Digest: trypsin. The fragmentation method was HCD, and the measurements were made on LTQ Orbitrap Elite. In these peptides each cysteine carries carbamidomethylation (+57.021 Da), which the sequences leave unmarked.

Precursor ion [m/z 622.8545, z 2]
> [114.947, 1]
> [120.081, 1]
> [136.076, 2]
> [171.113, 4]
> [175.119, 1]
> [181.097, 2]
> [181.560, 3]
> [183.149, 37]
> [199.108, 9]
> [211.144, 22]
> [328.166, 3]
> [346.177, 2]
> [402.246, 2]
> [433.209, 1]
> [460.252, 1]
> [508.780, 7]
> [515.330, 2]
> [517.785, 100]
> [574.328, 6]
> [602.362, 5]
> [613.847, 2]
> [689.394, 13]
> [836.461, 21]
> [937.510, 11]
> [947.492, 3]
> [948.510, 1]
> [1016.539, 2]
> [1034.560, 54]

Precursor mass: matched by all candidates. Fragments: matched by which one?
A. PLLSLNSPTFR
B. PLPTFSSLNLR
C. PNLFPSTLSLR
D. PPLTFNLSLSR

B, i.e. PLPTFSSLNLR.

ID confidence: 99%
Explained peaks:
517.785,y9^2
1034.560,y9
183.149,a2
211.144,b2
836.461,y7
689.394,y6
937.510,y8
199.108,internal-PT
508.780,y9-H2O^2
574.328,y10^2
602.362,y5
171.113,internal-PT-CO
328.166,internal-PTF-H2O
515.330,y4
402.246,y3
346.177,internal-PTF
613.847,p-H2O^2
181.097,internal-PT-H2O
120.081,F immonium
460.252,y8-H2O^2
175.119,y1
433.209,internal-PTFS